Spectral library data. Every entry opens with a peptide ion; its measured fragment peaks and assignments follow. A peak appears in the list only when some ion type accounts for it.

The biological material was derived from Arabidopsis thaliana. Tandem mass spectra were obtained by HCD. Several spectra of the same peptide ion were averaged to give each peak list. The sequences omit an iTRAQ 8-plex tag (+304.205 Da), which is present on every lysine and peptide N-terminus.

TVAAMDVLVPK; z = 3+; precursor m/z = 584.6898
274.687	31	y2++
305.208	24	intact tag
406.253	24	b1+
451.313	52	y1+
505.324	39	b2+
548.367	74	y2+
576.362	56	b3+
647.397	52	b4+
893.468	100	b6+
Est. probability: 99%

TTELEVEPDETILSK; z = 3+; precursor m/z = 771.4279
102.055	28	imm E
342.132	27	int EPD
406.255	22	b1+
451.314	56	y1+
538.345	49	y2+
636.347	82	b3+
651.430	30	y3+
749.430	58	b4+
878.474	100	b5+
977.548	28	b6+
1106.572	15	b7+
Est. probability: 99%